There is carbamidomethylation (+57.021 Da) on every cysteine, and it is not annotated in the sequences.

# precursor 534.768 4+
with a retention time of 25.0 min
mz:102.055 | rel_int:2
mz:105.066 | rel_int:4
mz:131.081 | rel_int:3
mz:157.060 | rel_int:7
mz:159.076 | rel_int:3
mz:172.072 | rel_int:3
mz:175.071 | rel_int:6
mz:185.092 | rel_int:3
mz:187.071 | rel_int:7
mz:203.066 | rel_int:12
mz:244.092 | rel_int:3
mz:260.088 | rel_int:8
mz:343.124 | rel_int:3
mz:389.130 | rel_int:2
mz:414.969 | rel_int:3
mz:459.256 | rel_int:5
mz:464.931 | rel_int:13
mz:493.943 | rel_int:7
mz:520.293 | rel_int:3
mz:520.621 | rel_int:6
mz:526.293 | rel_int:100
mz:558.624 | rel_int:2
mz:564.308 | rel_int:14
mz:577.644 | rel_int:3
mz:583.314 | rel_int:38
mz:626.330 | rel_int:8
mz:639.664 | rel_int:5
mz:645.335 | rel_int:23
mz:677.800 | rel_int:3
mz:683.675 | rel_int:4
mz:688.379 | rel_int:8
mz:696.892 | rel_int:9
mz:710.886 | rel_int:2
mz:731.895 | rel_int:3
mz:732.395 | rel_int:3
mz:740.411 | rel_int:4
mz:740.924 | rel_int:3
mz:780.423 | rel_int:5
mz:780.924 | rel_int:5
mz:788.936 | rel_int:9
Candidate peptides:
- SDGEGNPSPAQGRTLPRSGPR	highly likely
Mods: none | Explained intensity: 86% | Backbone bonds with an ion: 9 of 20 | Protein match: Collagen alpha-1(XII) chain (COL12A1, Q99715) | Position in protein: 2009-2029 | Protein's organism: Homo sapiens | Measured neutral mass: 2135.043 Da | Order not fixed by the main ion series: P9-T14, L15-R21
Ions assigned: 102.06 E immonium, 159.08 internal GE-CO, 172.07 internal GN, 175.07 a2, 185.09 internal PS, 187.07 internal GE, 203.07 b2, 244.09 internal GEG, 260.09 b3, 389.13 b4, 464.93 y13+++, 493.94 y14+++, 526.29 y15+++, 564.31 y16+++, 583.31 y17+++, 626.33 y18+++, 645.34 y19+++, 677.80 b14++, 683.68 y20+++, 688.38 y13-NH3++, 696.89 y13++, 731.90 y14-NH3++, 732.40 y14-NH3++ isotope, 740.41 y14++, 780.42 y15-NH3++, 780.92 y15-NH3++ isotope, 788.94 y15++

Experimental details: The sample was sourced from Homo sapiens. The peptide ions were fragmented by HCD.